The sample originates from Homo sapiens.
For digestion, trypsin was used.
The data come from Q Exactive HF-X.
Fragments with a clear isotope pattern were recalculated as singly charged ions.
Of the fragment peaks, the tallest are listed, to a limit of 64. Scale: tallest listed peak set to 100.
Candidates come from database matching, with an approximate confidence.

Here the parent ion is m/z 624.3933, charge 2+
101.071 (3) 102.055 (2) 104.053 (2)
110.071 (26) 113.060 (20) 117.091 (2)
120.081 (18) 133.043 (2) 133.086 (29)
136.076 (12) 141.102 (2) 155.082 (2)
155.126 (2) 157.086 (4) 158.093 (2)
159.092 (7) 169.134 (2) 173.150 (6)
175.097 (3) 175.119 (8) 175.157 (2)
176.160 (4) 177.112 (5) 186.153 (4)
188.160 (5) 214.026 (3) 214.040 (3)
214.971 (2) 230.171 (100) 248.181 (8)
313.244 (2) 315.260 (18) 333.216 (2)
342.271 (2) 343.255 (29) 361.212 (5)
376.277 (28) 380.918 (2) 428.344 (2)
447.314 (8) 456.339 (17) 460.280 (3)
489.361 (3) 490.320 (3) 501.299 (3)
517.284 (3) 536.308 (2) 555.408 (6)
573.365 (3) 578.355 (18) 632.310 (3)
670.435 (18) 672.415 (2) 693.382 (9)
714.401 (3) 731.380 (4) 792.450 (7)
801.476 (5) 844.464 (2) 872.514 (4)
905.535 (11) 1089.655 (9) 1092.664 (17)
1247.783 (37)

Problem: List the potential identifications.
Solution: [+229.1629]-ILVDMAK[+229.1629]
Posterior probability: 99%

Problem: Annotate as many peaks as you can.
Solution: 376.277 y1 +K[+229.1629], 447.314 y2 +A, 578.355 y3 +M, 693.382 y4 +D, 792.450 y5 +V, 905.535 y6 +L, 343.255 b1 +[+229.1629]-I, 456.339 b2 +L, 555.408 b3 +V, 670.435 b4 +D, 801.476 b5 +M, 872.514 b6 +A, 315.260 a1, 428.344 a2, 1247.783 parent, 104.053 imm(M), 230.171 cleaved tag